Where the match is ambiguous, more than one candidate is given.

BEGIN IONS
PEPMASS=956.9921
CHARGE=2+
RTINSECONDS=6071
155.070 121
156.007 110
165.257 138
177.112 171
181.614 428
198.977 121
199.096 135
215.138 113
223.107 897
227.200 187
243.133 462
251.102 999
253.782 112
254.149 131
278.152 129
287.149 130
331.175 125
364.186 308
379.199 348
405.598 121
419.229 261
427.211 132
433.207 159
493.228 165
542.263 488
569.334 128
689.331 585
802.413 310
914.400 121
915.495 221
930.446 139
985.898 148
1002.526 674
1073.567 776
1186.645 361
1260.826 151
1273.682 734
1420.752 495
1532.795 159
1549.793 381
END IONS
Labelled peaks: y2 278.15, y3 379.20, y4 542.26, y5 689.33, y6 802.41, y7 915.50, y8 1002.53, y9 1073.57, y10 1186.65, y11 1273.68, y12 1420.75, y13 1549.79, b2 251.10, b3 364.19, b4 493.23, a2 223.11, int. LE-CO 215.14, int. LE 243.13, int. FSLA 419.23
Candidate peptides:
1. SYLEFSLASLIFYTMK (almost certain)
Modifications: none
Theoretical neutral mass: 1911.9692 Da
Share of listed intensity explained: 73%
Bond coverage: 13 of 15
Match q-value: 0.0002
Protein: ATP synthase subunit gamma, mitochondrial (ATPsyngamma, O01666)
Protein positions: 227-242
Precursor neutral mass: 1911.970 Da

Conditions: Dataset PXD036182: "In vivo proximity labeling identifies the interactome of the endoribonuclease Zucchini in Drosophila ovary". The specimen is from Drosophila melanogaster. Ovaries lysed in SDS, acetone precipitated, urea denatured, reduced, alkylated, trypsin digested; biotinylated peptides enriched on streptavidin beads and eluted with acetonitrile/TFA; label-free LC-MS/MS on Orbitrap Eclipse. Sample conditions: material: ovary; extract: streptavidin-enriched biotinylated peptides. Proteolytic enzyme: trypsin. Instrument: Orbitrap Eclipse, HCD.